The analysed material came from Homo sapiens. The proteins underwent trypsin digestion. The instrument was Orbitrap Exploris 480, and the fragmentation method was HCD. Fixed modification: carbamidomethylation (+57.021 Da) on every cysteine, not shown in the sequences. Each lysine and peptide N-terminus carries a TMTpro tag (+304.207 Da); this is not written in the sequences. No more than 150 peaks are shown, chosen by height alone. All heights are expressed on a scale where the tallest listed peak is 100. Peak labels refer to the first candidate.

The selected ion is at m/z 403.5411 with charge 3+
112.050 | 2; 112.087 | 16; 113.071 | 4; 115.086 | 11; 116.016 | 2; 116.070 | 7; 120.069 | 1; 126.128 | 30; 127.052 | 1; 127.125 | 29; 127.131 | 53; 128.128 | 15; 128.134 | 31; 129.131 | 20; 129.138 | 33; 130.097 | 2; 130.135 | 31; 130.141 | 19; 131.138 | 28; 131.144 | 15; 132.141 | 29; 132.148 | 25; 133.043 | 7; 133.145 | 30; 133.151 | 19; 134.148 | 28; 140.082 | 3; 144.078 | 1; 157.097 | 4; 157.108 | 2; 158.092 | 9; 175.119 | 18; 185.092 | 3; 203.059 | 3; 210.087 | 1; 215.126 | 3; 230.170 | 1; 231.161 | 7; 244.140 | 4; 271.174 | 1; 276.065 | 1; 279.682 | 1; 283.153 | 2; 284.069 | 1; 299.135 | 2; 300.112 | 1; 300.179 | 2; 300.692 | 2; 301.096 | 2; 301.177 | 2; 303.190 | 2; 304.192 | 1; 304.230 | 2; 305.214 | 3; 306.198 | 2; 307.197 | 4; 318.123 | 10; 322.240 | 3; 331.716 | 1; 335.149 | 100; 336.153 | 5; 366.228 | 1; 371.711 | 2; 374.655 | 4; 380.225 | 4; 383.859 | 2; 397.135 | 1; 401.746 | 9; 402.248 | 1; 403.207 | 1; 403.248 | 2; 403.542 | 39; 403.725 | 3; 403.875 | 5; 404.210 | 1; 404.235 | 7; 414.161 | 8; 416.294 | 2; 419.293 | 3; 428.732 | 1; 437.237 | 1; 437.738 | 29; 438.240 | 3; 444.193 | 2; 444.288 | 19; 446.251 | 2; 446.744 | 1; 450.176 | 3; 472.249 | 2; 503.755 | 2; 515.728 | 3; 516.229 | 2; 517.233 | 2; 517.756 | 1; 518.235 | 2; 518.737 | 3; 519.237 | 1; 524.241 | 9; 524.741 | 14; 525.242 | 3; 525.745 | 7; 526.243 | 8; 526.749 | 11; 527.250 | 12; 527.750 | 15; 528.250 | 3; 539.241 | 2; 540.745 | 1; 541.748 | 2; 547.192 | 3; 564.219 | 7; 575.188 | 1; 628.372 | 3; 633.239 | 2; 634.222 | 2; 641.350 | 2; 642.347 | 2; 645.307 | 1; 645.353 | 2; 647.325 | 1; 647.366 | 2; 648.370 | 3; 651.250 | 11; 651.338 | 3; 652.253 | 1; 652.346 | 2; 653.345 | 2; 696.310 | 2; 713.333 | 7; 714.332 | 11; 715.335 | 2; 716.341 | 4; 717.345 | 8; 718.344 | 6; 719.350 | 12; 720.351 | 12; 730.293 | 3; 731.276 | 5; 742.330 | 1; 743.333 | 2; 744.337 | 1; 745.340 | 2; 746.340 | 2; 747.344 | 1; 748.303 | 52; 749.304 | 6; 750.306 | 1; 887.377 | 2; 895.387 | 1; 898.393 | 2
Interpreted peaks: {"175.119": "y_1+ +R", "335.149": "y_2+ +C", "450.176": "y_3+ +D", "564.219": "y_4+ +N", "651.250": "y_5+ +S", "748.303": "y_6+ +P", "374.655": "y_6++", "231.161": "b_1++ +R", "380.225": "b_4++ +PSN", "437.738": "b_5++ +D", "517.756": "b_6++ +C", "157.108": "y_1-H2O+", "158.092": "y_1-NH3+", "318.123": "y_2-NH3+", "547.192": "y_4-NH3+", "633.239": "y_5-H2O+", "634.222": "y_5-NH3+", "730.293": "y_6-H2O+", "731.276": "y_6-NH3+", "271.174": "b_2-NH3++", "628.372": "b_3-NH3+", "371.711": "b_4-NH3++", "428.732": "b_5-H2O++", "403.542": "parent+++", "157.097": "internal PS-CO", "185.092": "internal PS", "276.065": "internal DC", "299.135": "internal PSN", "414.161": "internal PSND", "112.087": "immonium R-NH3", "133.043": "immonium C(cam)", "305.214": "intact tag", "126.128": "tag reporter", "127.125": "tag reporter", "127.131": "tag reporter", "128.128": "tag reporter", "128.134": "tag reporter", "129.131": "tag reporter", "129.138": "tag reporter", "130.135": "tag reporter", "130.141": "tag reporter", "131.138": "tag reporter", "131.144": "tag reporter", "132.141": "tag reporter", "132.148": "tag reporter", "133.145": "tag reporter", "133.151": "tag reporter", "134.148": "tag reporter", "336.153": "y_2+ isotope", "403.875": "parent+++ isotope", "404.210": "parent+++ 2nd isotope", "438.240": "b_5++ isotope", "652.253": "y_5+ isotope", "749.304": "y_6+ isotope", "750.306": "y_6+ 2nd isotope"}
Assignment: RPSNDCR (99%)
Calculated monoisotopic mass: 1207.6052 Da
Mass error: -3.1 ppm
Matched intensity: 71%
Bonds covered: 6 of 6
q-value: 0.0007
Measured neutral mass: 1207.601 Da
Residues the ladder does not order: none